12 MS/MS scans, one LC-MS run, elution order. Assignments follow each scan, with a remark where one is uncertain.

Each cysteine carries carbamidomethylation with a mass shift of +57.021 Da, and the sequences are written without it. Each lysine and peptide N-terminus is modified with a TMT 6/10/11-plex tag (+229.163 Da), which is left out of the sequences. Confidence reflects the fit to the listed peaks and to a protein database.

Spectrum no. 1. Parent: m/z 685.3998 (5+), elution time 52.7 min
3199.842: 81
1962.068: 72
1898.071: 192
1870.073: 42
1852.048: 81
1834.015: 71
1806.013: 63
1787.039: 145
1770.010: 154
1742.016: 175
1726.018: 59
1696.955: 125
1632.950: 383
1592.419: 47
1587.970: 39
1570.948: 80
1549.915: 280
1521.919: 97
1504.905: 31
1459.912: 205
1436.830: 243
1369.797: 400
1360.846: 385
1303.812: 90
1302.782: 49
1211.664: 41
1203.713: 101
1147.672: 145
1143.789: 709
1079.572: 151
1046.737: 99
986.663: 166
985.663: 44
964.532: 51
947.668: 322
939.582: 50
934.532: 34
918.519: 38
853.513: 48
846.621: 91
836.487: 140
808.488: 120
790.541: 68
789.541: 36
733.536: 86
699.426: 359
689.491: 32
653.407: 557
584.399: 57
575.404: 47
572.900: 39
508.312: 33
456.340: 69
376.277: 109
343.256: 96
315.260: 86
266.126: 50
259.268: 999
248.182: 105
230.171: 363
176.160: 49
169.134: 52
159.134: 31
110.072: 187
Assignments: 376.277: y1; 733.536: y2; 846.621: y3; 947.668: y4; 1046.737: y5; 1143.789: y6; 1303.812: y7; 1360.846: y8; 1459.912: y9; 1587.970: y10; 343.256: b1; 456.340: b2; 584.399: b3; 699.426: b4; 836.487: b5; 1079.572: b7; 1436.830: b8; 1549.915: b9; 1696.955: b10; 1834.015: b11; 1962.068: b12; 1570.948: y10-NH3; 1632.950: b10-CH4SO; 1770.010: b11-CH4SO; 1898.071: b12-CH4SO; 315.260: a1; 808.488: a5; 1521.919: a9; 1806.013: a11; 266.126: int HQ; 110.072: immonium H; 230.171: whole tag
Peptide call: IIQDHQDKLM(ox)HQVGCPVTIKK as its M+2 isotope
Match probability: 98%
Could also be: none
PTMs: oxidation on M10 | Explained intensity: 59% | Bond coverage: 19 of 20 | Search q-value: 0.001

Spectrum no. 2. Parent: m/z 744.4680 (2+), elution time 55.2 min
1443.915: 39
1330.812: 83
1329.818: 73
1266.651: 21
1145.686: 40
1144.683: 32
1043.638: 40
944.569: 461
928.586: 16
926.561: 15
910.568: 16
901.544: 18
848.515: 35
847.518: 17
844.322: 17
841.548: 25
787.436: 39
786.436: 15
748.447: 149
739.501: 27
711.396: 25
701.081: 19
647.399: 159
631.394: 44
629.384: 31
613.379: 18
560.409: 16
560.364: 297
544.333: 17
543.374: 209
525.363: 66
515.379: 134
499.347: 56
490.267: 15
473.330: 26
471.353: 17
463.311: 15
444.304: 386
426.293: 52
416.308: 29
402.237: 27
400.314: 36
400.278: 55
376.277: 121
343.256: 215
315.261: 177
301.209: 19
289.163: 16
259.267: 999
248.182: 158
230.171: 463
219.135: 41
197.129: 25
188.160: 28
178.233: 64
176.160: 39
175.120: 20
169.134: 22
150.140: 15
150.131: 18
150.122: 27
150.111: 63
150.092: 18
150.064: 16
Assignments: 376.277: y1; 463.311: y2; 560.364: y3; 647.399: y4; 748.447: y5; 847.518: y6; 944.569: y7; 1043.638: y8; 1144.683: y9; 343.256: b1; 444.304: b2; 543.374: b3; 739.501: b5; 629.384: y4-H2O; 926.561: y7-H2O; 426.293: b2-H2O; 525.363: b3-H2O; 315.261: a1; 416.308: a2; 515.379: a3; 169.134: int VP-CO; 197.129: int VP; 230.171: whole tag; 848.515: y6 M+1; 1145.686: y9 M+1
Peptide call: ITVPVTSPSK as its M+1 isotope
Match probability: 99%
Could also be: none
PTMs: only the fixed ones | Explained intensity: 59% | Bond coverage: 9 of 9 | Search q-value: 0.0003

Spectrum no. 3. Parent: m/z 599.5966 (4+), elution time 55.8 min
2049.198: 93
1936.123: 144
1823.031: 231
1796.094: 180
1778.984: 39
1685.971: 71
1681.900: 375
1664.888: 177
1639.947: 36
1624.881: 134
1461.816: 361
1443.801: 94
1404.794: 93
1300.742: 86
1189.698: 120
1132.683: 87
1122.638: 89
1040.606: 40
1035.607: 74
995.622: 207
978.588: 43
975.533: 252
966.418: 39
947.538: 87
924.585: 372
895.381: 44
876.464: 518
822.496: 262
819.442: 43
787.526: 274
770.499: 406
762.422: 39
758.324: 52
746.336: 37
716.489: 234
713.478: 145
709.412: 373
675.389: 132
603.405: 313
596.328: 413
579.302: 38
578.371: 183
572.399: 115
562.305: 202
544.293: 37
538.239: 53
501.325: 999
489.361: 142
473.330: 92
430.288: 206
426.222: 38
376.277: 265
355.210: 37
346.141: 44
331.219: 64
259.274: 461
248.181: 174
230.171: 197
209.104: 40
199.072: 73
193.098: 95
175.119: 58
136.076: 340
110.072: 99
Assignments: 376.277: y1; 489.361: y2; 603.405: y3; 716.489: y4; 787.526: y5; 924.585: y6; 995.622: y7; 1132.683: y8; 1189.698: y9; 1404.794: y11; 1461.816: y12; 1624.881: y13; 1681.900: y14; 947.538: y16++; 331.219: b1; 430.288: b2; 501.325: b3; 713.478: b5; 770.499: b6; 978.588: y7-NH3; 1300.742: y10-NH3; 1443.801: y12-H2O; 1664.888: y14-NH3; 473.330: a3; 209.104: int HA; 110.072: immonium H; 136.076: immonium Y; 230.171: whole tag
Peptide call: TVAVIGYGSQGHAHALNLK as its M+1 isotope
Match probability: 99%
Could also be: none
PTMs: only the fixed ones | Explained intensity: 56% | Bond coverage: 16 of 18 | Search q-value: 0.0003

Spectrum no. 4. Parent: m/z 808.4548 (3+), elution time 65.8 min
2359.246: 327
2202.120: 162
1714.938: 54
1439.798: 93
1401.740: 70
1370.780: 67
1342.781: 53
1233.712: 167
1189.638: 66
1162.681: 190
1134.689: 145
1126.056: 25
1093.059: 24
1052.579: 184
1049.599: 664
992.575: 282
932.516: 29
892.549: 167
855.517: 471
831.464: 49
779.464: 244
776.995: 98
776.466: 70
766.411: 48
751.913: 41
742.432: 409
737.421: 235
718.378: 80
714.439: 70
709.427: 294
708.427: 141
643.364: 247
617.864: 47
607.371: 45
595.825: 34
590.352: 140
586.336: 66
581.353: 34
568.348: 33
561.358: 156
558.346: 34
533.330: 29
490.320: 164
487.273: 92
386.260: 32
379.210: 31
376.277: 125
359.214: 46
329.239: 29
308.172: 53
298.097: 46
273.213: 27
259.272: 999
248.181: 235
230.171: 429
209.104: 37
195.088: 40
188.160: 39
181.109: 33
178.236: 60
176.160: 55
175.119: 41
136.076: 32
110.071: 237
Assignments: 376.277: y1; 490.320: y2; 561.358: y3; 708.427: y4; 779.464: y5; 892.549: y6; 1052.579: y7; 1189.638: y8; 359.214: b1; 487.273: b2; 586.336: b3; 643.364: b4; 742.432: b5; 855.517: b6; 992.575: b7; 1049.599: b8; 1162.681: b9; 1233.712: b10; 1370.780: b11; 1714.938: b14; 558.346: a3; 714.439: a5; 1134.689: a9; 1342.781: a11; 181.109: int AH-CO; 195.088: int HG; 209.104: int AH; 298.097: int HC; 308.172: int IHG; 379.210: int HGIA; 110.071: immonium H; 230.171: whole tag; 709.427: y4 M+1
Peptide call: EQVGVIHGIAHCIAFANK as its M+1 isotope
Match probability: 99%
Could also be: none
PTMs: only the fixed ones | Explained intensity: 63% | Bond coverage: 17 of 17 | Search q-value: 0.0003

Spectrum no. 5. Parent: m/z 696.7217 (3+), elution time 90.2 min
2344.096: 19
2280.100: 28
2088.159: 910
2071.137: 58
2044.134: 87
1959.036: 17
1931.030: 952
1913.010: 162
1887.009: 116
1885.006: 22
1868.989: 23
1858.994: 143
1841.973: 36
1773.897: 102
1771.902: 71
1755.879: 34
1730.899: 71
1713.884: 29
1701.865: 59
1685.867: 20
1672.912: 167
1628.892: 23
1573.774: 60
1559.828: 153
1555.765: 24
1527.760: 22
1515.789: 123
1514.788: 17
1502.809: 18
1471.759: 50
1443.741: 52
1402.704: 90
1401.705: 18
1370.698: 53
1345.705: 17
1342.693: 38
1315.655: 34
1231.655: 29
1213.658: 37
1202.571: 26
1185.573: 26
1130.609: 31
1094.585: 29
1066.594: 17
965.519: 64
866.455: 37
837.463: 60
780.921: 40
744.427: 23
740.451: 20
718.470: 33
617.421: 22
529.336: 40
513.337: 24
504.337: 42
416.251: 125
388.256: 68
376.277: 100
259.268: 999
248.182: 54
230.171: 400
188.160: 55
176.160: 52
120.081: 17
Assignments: 376.277: y1; 504.337: y2; 617.421: y3; 718.470: y4; 1130.609: y7; 1231.655: y8; 1502.809: y11; 1559.828: y12; 1672.912: y13; 416.251: b1; 529.336: b2; 744.427: b5; 1370.698: b10; 1471.759: b11; 388.256: a1; 2088.159: precursor; 120.081: immonium F; 230.171: whole tag
Peptide call: WLGGTLTNFETIQK, carrying a sodium ion in place of a proton (+21.982 Da) at an undetermined site
Match probability: 90%
Could also be: none

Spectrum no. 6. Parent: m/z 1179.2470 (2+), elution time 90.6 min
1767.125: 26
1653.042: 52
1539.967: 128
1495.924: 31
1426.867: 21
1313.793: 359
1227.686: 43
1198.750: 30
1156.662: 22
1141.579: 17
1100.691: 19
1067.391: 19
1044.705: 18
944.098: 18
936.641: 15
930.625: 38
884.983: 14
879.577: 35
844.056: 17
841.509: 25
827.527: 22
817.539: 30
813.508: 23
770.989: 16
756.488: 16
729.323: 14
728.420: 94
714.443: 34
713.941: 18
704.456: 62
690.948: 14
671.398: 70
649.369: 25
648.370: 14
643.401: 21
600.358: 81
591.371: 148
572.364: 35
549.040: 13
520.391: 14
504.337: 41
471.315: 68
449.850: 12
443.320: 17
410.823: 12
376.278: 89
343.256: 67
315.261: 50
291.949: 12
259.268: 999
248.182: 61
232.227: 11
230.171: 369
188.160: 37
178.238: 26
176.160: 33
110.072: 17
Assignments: 376.278: y1; 504.337: y2; 591.371: y3; 704.456: y4; 817.539: y5; 930.625: y6; 343.256: b1; 471.315: b2; 600.358: b3; 671.398: b4; 728.420: b5; 841.509: b6; 1198.750: b7; 1313.793: b8; 1426.867: b9; 713.941: b9++; 1539.967: b10; 1653.042: b11; 315.261: a1; 443.320: a2; 572.364: a3; 643.401: a4; 813.508: a6; 230.171: whole tag; 714.443: b9++ M+1
Peptide call: LQEAGIKDILLISQK as its M+1 isotope
Match probability: 99%
Could also be: none
PTMs: only the fixed ones | Explained intensity: 54% | Bond coverage: 14 of 14 | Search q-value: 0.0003

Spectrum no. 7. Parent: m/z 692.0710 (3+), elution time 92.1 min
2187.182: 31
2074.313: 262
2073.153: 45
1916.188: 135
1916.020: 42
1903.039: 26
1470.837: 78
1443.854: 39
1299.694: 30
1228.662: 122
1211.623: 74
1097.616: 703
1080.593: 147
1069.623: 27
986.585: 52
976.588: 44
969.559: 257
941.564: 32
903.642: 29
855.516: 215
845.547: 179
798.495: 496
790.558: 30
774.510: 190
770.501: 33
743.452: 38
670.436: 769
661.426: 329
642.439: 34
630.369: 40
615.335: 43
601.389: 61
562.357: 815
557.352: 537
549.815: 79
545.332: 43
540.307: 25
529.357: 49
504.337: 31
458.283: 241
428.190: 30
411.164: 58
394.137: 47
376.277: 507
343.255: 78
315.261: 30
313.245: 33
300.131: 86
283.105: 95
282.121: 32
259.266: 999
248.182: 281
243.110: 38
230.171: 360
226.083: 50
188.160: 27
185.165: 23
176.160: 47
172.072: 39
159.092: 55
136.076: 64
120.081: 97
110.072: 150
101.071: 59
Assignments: 376.277: y1; 562.357: y2; 661.426: y3; 774.510: y4; 845.547: y5; 976.588: y6; 343.255: b1; 458.283: b2; 557.352: b3; 670.436: b4; 798.495: b5; 855.516: b6; 969.559: b7; 1097.616: b8; 1228.662: b9; 1299.694: b10; 545.332: y2-NH3; 1080.593: b8-NH3; 1211.623: b9-NH3; 315.261: a1; 529.357: a3; 642.439: a4; 770.501: a5; 941.564: a7; 1069.623: a8; 172.072: int GN; 243.110: int NQ; 300.131: int QGN; 428.190: int QGNQ; 101.071: immonium Q; 159.092: immonium W; 230.171: whole tag
Peptide call: IDVIQGNQMALVWK as its M+1 isotope
Match probability: 99%
Could also be: none
PTMs: only the fixed ones | Explained intensity: 68% | Bond coverage: 13 of 13 | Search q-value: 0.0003

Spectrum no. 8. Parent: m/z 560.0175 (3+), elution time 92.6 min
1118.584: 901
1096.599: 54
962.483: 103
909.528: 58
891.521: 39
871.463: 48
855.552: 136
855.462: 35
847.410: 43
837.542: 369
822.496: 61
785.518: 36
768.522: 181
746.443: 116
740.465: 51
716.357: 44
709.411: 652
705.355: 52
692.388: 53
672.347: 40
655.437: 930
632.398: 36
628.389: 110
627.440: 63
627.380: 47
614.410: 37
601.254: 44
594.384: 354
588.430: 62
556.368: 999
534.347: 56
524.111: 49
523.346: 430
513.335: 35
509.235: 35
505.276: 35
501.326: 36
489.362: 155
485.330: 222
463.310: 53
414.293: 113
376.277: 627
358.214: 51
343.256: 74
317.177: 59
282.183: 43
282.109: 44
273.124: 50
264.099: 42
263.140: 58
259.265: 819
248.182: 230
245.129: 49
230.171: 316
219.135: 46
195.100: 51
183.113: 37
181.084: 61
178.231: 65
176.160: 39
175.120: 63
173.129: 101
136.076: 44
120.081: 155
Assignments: 376.277: y1; 523.346: y2; 594.384: y3; 709.411: y4; 822.496: y5; 909.528: y6; 343.256: b1; 414.293: b2; 485.330: b3; 556.368: b4; 655.437: b5; 768.522: b6; 855.552: b7; 692.388: y4-NH3; 891.521: y6-H2O; 837.542: b7-H2O; 627.440: a5; 120.081: immonium F; 230.171: whole tag
Peptide call: LAAAVLSIN(deam)AFK as its M+1 isotope
Match probability: 90%
Could also be: none
PTMs: deamidation on N9 | Explained intensity: 58% | Bond coverage: 11 of 11

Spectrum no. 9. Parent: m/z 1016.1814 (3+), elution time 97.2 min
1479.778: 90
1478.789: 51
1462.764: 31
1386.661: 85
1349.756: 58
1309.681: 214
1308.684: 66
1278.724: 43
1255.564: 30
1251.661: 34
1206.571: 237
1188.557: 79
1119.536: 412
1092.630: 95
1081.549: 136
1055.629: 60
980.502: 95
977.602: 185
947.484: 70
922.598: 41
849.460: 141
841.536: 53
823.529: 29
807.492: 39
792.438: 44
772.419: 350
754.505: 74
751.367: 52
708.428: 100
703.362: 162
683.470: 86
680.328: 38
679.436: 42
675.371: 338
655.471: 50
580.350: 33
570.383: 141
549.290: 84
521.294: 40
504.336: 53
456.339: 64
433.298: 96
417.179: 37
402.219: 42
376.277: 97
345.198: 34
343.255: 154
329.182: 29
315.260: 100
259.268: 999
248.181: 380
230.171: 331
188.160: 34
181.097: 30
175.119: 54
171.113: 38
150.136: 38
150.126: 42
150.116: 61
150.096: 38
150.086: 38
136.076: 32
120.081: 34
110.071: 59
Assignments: 175.119: y1; 792.438: y8; 849.460: y9; 980.502: y10; 1081.549: y11; 1251.661: y13; 1308.684: y14; 1478.789: y16; 345.198: b1; 402.219: b2; 549.290: b3; 680.328: b4; 751.367: b5; 521.294: a3; 120.081: immonium F; 230.171: whole tag; 1309.681: y14 M+1
Peptide call: DGFMAP(ox)FGDSPTVGIGGITMGGGFGVLSR as its M+1 isotope
Match probability: 40%
Could also be: DGFMAPFGDSP(ox)TVGIGGITMGGGFGVLSR as its M+1 isotope, 40%; DGFM(ox)APFGDSPTVGIGGITMGGGFGVLSR as its M+1 isotope, 5%

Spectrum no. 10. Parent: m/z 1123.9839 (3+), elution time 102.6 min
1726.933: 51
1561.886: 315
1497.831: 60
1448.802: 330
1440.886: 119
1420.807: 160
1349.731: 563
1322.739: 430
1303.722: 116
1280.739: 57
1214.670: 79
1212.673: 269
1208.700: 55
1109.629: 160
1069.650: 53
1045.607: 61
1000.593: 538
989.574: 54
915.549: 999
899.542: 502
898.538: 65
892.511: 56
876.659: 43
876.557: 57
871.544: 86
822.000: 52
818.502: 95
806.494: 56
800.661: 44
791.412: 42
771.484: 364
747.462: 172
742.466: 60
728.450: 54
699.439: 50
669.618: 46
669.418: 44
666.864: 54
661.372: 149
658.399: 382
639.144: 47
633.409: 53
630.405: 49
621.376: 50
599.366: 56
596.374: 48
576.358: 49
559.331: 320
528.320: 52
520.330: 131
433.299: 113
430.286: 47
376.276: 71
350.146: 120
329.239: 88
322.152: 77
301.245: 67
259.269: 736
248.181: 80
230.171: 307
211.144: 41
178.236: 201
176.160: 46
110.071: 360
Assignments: 376.276: y1; 433.299: y2; 520.330: y3; 633.409: y4; 747.462: y5; 818.502: y6; 915.549: y7; 1109.629: y9; 1208.700: y10; 329.239: b1; 430.286: b2; 559.331: b3; 658.399: b4; 771.484: b5; 899.542: b6; 1000.593: b7; 1212.673: b9; 1349.731: b10; 1448.802: b11; 1561.886: b12; 301.245: a1; 630.405: a4; 871.544: a6; 1420.807: a11; 211.144: int LP; 350.146: int PDH; 528.320: int PLFGL; 110.071: immonium H; 230.171: whole tag
Peptide call: VTEVLQTPDHVLPLFGLAVGHPANLSGK as its M+2 isotope
Match probability: 99%
Could also be: none
PTMs: only the fixed ones | Explained intensity: 67% | Bond coverage: 20 of 27 | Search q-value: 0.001

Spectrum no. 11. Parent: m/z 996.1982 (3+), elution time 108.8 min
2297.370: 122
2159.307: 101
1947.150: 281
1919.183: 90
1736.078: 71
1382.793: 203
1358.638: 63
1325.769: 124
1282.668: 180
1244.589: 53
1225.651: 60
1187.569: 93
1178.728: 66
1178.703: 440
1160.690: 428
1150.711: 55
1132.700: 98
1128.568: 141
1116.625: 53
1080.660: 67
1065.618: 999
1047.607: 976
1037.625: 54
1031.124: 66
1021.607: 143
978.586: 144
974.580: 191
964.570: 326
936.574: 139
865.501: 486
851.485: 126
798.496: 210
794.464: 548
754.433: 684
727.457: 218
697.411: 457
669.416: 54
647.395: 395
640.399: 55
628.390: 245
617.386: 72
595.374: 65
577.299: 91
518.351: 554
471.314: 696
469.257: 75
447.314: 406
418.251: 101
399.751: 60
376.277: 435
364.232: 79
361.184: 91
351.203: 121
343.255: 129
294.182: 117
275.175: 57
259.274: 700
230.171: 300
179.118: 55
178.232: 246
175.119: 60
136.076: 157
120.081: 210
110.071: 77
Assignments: 376.277: y1; 447.314: y2; 518.351: y3; 647.395: y4; 794.464: y5; 865.501: y6; 978.586: y7; 1225.651: y9; 1282.668: y10; 343.255: b1; 471.314: b2; 697.411: b4; 754.433: b5; 851.485: b6; 964.570: b7; 1065.618: b8; 1178.703: b9; 1325.769: b10; 1382.793: b11; 1047.607: b8-H2O; 1160.690: b9-H2O; 669.416: a4; 936.574: a7; 1037.625: a8; 1150.711: a9; 120.081: immonium F; 136.076: immonium Y; 230.171: whole tag
Peptide call: LQPEGPLTLFGYSAGCSLAFEAAK as its M+1 isotope
Match probability: 95%
Could also be: none
PTMs: only the fixed ones | Explained intensity: 68% | Bond coverage: 19 of 23 | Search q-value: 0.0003

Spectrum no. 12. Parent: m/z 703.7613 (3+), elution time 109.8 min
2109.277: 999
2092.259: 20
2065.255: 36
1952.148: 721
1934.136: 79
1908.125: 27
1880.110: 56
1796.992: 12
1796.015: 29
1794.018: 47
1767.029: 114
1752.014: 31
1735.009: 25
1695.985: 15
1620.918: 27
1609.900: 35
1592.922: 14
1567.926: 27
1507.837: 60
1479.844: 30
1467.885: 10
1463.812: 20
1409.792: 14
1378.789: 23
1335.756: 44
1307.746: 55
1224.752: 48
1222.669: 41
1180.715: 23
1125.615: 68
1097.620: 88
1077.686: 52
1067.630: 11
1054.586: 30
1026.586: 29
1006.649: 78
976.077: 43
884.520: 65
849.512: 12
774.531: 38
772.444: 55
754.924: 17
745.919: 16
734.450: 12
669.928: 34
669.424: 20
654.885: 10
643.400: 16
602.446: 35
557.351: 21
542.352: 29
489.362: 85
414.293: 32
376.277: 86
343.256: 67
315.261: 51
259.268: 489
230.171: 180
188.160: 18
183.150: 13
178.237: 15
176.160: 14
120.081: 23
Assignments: none
Peptide call: unidentified

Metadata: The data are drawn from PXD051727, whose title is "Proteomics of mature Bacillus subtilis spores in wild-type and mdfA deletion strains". The biological material was derived from Bacillus subtilis PY79. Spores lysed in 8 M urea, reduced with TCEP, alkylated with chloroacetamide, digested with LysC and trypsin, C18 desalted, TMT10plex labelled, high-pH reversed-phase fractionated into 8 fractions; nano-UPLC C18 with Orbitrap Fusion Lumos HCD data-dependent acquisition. Sample details: strain: PY79; material: mature spores; extract: high pH reversed-phase peptide fraction; fraction: 7. The proteins underwent trypsin digestion.